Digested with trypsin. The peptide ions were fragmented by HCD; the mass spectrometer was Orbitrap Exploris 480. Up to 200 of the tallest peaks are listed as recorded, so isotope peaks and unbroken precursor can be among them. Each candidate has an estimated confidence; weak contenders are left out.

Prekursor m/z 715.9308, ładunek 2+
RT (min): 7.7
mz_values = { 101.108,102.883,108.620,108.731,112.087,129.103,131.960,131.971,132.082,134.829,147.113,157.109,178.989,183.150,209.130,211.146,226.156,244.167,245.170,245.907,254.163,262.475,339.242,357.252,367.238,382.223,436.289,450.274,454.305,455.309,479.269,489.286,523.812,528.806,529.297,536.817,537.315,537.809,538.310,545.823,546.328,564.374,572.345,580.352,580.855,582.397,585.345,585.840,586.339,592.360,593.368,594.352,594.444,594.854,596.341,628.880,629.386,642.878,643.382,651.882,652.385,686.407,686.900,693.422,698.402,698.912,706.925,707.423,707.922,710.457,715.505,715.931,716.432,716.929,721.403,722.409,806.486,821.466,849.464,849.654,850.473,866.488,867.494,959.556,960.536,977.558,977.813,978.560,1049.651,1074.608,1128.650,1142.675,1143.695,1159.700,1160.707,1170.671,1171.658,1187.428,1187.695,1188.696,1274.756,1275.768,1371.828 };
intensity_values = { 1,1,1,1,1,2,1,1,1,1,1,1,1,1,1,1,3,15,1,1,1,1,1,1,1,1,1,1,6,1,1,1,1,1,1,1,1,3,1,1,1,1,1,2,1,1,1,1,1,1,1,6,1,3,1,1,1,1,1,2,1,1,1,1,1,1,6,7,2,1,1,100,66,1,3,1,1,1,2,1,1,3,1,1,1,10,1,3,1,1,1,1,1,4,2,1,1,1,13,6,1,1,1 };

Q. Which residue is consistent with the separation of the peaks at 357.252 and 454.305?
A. The residue matching the gap of 97.053 is proline (P), residue mass 97.053.

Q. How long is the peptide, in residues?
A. Residue count: 12.

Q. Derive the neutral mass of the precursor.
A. Taking the proton mass 1.00728 off the m/z and then multiplying by 2 gives 1429.847 Da.

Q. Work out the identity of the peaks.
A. 147.11 = y1; 244.17 = y2; 357.25 = y3; 454.31 = y4; 582.40 = y5; 710.46 = y6; 1274.76 = y11; 254.16 = b2; 382.22 = b3; 592.36 = b5; 721.40 = b6; 849.46 = b7; 977.56 = b8; 489.29 = b8++; 1074.61 = b9; 537.81 = b9++; 1187.70 = b10; 594.35 = b10++; 642.88 = b11++; 129.10 = y1-H2O; 226.16 = y2-H2O; 339.24 = y3-H2O; 1159.70 = y10-H2O; 580.35 = y10-H2O++; 628.88 = y11-H2O++; 959.56 = b8-H2O; 960.54 = b8-NH3; 528.81 = b9-H2O++; 529.30 = b9-NH3++; 1170.67 = b10-NH3; 585.35 = b10-H2O++; 585.84 = b10-NH3++; 821.47 = a7; 706.93 = precursor-H2O++; 707.42 = precursor-NH3++; 715.93 = precursor++; 183.15 = internal PL-CO; 211.15 = internal PL; 596.34 = internal PLEQK; 101.11 = K immonium; 112.09 = R-NH3 immonium; 245.17 = y2 M+1; 455.31 = y4 M+1; 538.31 = b9++ M+1; 580.86 = y10-H2O++ M+1; 586.34 = b10-NH3++ M+1; 593.37 = b5 M+1; 594.85 = b10++ M+1; 629.39 = y11-H2O++ M+1; 643.38 = b11++ M+1; 707.92 = precursor-NH3++ M+1; 716.43 = precursor++ M+1; 716.93 = precursor++ M+2; 722.41 = b6 M+1; 850.47 = b7 M+1; 978.56 = b8 M+1; 1160.71 = y10-H2O M+1; 1188.70 = b10 M+1; 1275.77 = y11 M+1

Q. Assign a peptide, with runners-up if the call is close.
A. {"RPQPLEQKPLPK": 0.99}

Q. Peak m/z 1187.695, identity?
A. For m/z 1187.695, the assignment is b10: the first 10 residues (RPQPLEQKPL), charge 1+.

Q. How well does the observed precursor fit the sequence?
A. The m/z calculates to 715.9275, so the error is +4.5 ppm.